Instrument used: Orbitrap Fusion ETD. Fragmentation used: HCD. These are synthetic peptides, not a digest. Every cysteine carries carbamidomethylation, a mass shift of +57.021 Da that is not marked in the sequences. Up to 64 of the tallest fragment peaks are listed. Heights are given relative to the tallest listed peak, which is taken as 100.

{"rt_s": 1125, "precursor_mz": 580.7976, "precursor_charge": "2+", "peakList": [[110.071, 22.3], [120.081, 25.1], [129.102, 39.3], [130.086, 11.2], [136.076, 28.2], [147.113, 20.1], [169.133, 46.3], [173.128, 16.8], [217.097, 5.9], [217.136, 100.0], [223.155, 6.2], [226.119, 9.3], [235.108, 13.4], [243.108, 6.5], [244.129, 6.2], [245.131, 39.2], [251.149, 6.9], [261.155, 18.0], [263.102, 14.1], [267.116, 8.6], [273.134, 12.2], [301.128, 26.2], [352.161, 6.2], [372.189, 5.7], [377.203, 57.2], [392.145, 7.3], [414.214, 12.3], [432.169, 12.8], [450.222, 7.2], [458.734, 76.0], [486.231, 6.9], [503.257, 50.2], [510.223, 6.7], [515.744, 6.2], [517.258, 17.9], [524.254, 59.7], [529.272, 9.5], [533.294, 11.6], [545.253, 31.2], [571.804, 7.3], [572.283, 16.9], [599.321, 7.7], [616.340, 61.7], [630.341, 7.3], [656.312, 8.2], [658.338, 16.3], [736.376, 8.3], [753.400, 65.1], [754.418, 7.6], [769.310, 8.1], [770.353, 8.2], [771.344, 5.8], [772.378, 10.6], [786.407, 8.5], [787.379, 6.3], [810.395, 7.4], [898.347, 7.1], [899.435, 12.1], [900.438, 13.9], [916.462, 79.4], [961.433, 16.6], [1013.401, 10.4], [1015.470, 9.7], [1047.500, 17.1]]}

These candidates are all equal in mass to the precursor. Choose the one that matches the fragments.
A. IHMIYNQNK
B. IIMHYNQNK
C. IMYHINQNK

Option: C; peptide: IMYHINQNK. How many b and y ions match? 9 for A, 8 for B and 15 for C.

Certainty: almost certain
Peak annotations: imm H = 110.07, y1-H2O = 129.10, y1-NH3 = 130.09, imm Y = 136.08, y1 = 147.11, a2 = 217.14, int HI-CO = 223.16, int NQ = 243.11, y2-NH3 = 244.13, b2 = 245.13, int HI = 251.15, y2 = 261.16, int YH-CO = 273.13, int YH = 301.13, y3-NH3 = 372.19, y6²⁺ = 377.20, int YHI = 414.21, int MYH = 432.17, y7-NH3²⁺ = 450.22, y7²⁺ = 458.73, y4-NH3 = 486.23, y4 = 503.26, y8-NH3²⁺ = 515.74, a4 = 517.26, y8²⁺ = 524.25, b4 = 545.25, precursor-NH3²⁺ = 572.28, y5 = 616.34, a5 = 630.34, b5 = 658.34, y6-NH3 = 736.38, y6 = 753.40, b6 = 772.38, y7-NH3 = 899.44, b7 = 900.44, y7 = 916.46, y8 = 1047.50